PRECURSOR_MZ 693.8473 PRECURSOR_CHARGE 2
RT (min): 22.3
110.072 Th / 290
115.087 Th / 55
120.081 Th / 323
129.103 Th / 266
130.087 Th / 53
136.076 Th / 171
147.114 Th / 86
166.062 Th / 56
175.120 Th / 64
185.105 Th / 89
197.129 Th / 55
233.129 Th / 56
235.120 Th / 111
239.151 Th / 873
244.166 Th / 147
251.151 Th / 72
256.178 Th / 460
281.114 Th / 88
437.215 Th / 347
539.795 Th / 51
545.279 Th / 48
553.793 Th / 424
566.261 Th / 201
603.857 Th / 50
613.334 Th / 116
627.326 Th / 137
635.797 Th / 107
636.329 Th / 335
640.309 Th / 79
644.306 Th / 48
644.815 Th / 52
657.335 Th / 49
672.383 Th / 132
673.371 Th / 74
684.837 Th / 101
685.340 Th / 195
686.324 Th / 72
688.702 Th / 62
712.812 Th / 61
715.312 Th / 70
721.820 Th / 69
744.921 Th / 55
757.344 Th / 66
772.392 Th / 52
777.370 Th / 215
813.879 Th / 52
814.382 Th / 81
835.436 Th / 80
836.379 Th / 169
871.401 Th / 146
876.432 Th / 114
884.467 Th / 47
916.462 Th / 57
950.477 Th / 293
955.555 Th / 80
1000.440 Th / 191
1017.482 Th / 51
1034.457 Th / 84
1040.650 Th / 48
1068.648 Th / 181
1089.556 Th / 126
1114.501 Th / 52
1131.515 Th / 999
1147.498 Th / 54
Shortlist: {"VRPYGVYDRFD": 0.99}
Molecular formula: C64H91N17O18
Intensity explained: 55%
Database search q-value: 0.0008
Source protein: NADH-quinone oxidoreductase subunit D (nuoD, A0A1M6KVT4)
Measured neutral mass: 1385.680 Da
Peptide ends: one end was not made by the enzyme
Labelled peaks: 281.114 = y2+, 437.215 = y3+, 715.312 = y5+, 814.382 = y6+, 871.401 = y7+, 1034.457 = y8+, 1131.515 = y9+, 566.261 = y9++, 644.306 = y10++, 256.178 = b2+, 672.383 = b6+, 950.477 = b8+, 553.793 = b9++, 627.326 = b10++, 635.797 = y10-NH3++, 239.151 = b2-NH3+, 1089.556 = b9-NH3+, 545.279 = b9-NH3++, 684.837 = precursor-H2O++, 120.081 = imm(F), 136.076 = imm(Y)

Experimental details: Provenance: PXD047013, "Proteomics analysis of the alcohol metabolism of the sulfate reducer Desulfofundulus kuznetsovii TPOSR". Organism(s): Desulfofundulus sp. TPOSR. Experimental condition: strain: TPOSR (DSM 110707); genome: GCF_011393055.1; material: cells; treatment: lactate (20 mM) as electron donor; time: mid-exponential phase. Proteolytic enzyme: trypsin. Fragmentation was carried out by HCD, with Orbitrap Exploris 480 as the instrument.